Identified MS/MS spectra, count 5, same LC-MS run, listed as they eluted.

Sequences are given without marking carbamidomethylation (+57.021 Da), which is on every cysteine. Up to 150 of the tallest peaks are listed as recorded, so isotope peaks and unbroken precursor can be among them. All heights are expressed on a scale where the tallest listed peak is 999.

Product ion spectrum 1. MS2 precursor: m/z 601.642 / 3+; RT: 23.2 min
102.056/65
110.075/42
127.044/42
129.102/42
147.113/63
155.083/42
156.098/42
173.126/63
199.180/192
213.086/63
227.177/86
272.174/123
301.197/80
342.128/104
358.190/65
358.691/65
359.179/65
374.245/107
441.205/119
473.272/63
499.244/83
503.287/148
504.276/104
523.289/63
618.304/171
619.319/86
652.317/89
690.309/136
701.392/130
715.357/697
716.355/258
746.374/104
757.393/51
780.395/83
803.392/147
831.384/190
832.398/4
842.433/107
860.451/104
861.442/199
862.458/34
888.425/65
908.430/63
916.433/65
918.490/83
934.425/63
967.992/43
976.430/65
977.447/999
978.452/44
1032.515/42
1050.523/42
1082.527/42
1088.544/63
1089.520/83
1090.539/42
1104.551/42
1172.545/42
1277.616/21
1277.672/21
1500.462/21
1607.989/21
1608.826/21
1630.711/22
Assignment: LTEKETASLDPDEVQK (90%)
Elemental formula: C76H127N19O31
Ion assignments: 102.06 (E immonium), 129.10 (y1-H2O), 147.11 (y1), 358.19 (y6++), 374.25 (y3), 503.29 (y4), 618.30 (y5), 715.36 (y6), 716.36 (y6 iso1), 842.43 (b8-H2O), 860.45 (b8), 1088.54 (b10)

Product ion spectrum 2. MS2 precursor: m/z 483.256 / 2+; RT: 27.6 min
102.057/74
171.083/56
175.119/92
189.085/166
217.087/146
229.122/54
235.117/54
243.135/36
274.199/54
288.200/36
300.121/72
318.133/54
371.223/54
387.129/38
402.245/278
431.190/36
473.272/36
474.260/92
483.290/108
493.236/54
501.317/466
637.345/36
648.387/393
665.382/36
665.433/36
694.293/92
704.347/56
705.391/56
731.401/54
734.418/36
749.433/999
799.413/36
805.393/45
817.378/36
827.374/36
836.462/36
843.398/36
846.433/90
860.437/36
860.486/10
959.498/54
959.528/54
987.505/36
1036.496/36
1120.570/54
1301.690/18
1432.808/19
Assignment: SETFVNLR (99%)
Elemental formula: C42H68N12O14
Ion assignments: 102.06 (E immonium), 175.12 (y1), 189.09 (a2), 217.09 (b2), 288.20 (y2), 300.12 (b3-H2O), 318.13 (b3), 402.25 (y3), 474.26 (precursor-H2O++), 501.32 (y4), 648.39 (y5), 749.43 (y6)

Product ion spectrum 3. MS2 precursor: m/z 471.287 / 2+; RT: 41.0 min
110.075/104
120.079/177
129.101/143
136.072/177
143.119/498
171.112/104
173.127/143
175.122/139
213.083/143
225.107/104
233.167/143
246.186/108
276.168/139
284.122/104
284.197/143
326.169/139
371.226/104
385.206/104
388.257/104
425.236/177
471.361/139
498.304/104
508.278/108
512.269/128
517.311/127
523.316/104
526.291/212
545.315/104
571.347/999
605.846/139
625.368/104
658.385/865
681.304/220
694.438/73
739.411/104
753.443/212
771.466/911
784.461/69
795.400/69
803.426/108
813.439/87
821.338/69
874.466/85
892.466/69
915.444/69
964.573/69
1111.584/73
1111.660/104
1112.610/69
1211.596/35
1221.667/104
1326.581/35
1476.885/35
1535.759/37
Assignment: GILSPDIVK (90%)
Elemental formula: C43H76N10O13
Ion assignments: 129.10 (y1-H2O), 143.12 (a2), 171.11 (b2), 246.19 (y2), 284.20 (b3), 371.23 (b4), 571.35 (y5), 658.39 (y6), 753.44 (y7-H2O), 771.47 (y7)

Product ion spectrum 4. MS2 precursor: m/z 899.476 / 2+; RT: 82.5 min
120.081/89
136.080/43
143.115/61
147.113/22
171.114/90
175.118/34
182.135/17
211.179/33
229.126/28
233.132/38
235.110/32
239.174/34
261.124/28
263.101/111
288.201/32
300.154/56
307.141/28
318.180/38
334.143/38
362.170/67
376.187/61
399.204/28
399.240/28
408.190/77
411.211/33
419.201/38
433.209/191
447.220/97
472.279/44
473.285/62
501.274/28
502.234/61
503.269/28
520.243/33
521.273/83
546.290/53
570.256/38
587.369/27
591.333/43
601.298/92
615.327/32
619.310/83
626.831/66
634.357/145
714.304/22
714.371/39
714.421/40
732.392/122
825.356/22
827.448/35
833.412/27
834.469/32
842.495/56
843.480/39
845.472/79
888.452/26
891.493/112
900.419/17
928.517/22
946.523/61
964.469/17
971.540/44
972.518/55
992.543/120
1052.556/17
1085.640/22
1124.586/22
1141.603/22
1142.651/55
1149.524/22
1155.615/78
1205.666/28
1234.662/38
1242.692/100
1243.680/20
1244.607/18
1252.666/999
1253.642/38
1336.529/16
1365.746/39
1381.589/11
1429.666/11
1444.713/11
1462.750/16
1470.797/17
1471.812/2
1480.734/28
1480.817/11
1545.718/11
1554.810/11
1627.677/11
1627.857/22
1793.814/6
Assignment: AVFDLPYTGTVIITCK (99%)
Elemental formula: C83H132N18O24S; Species: Cyprinus carpio
Ion assignments: 120.08 (F immonium), 143.12 (a2), 147.11 (y1), 171.11 (b2), 261.12 (int PY), 263.10 (int FD), 307.14 (y2), 318.18 (b3), 362.17 (int VFD), 376.19 (int FDL), 408.19 (y3), 433.21 (b4), 503.27 (y4-H2O), 520.24 (int PYTGT), 521.27 (y4), 546.29 (b5), 619.31 (int PYTGTV), 626.83 (y11++), 634.36 (y5), 834.47 (y7), 891.49 (y8), 964.47 (b9), 992.54 (y9), 1155.62 (y10), 1234.66 (y11-H2O), 1252.67 (y11), 1365.75 (y12), 1462.75 (y13-H2O), 1627.86 (y14)

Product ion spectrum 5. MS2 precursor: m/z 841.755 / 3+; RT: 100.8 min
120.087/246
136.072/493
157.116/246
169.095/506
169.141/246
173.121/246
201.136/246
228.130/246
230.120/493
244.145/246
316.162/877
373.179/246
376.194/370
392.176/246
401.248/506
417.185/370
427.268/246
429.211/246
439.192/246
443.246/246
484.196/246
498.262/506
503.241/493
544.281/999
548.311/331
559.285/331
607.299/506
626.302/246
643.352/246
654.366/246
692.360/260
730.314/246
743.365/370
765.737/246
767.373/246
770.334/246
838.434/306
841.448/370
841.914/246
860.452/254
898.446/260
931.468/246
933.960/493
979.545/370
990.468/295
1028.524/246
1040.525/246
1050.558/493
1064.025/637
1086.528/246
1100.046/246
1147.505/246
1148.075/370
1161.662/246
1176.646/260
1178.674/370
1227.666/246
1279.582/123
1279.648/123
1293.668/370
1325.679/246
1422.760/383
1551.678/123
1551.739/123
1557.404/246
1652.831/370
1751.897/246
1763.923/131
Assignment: [+42.0106]-SVPAFIDVTEEDQASELRAYLK (90%)
Elemental formula: C112H175N27O39
Ion assignments: 544.28 (b5), 767.37 (y13-H2O++), 933.96 (y16++), 979.55 (y8), 1064.03 (y18++), 1148.08 (y20++), 1178.67 (y10), 1293.67 (y11), 1551.74 (y13), 1652.83 (y14), 1751.90 (y15)

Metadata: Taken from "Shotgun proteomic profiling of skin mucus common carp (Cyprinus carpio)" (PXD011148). The sample under study is from Cyprinus carpio. For digestion, trypsin was used. Run on TripleTOF 5600.